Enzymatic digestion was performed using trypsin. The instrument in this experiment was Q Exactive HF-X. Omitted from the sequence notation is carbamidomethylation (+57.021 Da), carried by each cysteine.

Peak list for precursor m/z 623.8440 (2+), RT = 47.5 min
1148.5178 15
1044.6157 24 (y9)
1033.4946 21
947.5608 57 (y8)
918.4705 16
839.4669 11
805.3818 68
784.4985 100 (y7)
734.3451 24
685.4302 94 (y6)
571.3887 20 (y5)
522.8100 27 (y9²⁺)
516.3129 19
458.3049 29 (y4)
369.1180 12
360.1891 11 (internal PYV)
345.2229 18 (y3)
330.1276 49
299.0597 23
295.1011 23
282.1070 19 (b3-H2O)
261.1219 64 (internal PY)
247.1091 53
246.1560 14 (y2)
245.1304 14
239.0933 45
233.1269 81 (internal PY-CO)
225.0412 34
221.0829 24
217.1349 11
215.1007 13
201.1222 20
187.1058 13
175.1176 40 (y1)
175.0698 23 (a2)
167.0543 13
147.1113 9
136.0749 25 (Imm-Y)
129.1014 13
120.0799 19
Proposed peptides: {"DSPYVNLLVAR": "50%", "DSPYVNILVAR": "50%"}
I/L variants: identical fragment masses.